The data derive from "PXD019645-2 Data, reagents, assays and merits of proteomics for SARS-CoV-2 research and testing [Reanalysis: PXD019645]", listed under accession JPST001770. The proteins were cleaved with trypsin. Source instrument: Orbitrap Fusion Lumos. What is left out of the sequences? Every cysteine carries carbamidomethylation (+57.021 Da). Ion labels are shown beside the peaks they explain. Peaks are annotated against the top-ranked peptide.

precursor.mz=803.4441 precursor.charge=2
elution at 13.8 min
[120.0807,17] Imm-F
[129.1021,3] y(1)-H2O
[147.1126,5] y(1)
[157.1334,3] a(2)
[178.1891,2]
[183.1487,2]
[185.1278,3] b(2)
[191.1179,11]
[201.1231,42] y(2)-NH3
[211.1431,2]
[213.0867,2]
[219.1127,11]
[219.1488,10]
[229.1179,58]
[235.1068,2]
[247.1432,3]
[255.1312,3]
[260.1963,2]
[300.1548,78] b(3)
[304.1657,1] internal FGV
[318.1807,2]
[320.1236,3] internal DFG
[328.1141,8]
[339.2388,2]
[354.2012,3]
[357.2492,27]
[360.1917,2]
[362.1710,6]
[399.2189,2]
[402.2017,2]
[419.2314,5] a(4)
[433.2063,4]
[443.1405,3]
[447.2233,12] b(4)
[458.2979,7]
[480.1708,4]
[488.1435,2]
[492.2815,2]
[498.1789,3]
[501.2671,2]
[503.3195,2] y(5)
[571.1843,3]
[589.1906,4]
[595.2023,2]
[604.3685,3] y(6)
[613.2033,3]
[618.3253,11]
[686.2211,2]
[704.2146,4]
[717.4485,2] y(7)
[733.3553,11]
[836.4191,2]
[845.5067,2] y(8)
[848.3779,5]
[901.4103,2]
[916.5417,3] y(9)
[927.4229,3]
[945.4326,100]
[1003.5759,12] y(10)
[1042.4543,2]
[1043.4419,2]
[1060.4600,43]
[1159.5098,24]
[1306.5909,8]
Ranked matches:
- LADFGVSAQITATIAK (confident)
Chemical formula: C72H120N18O23
Share of listed intensity explained: 32%
Bond coverage: 10 of 15
Observed mass: 1604.874 Da
Order not shown by the fragments: L1-A2, G5-V6, A12-A15
Apparently also in the isolation window: DLAFVDPDDCTPLK (2+), giving 229.1179 = b(2), 260.1963 = y(2), 357.2492 = y(3), 458.2979 = y(4), 618.3253 = y(5), 733.3553 = y(6), 848.3779 = y(7), 945.4326 = y(8), 1060.4600 = y(9), 1306.5909 = y(11)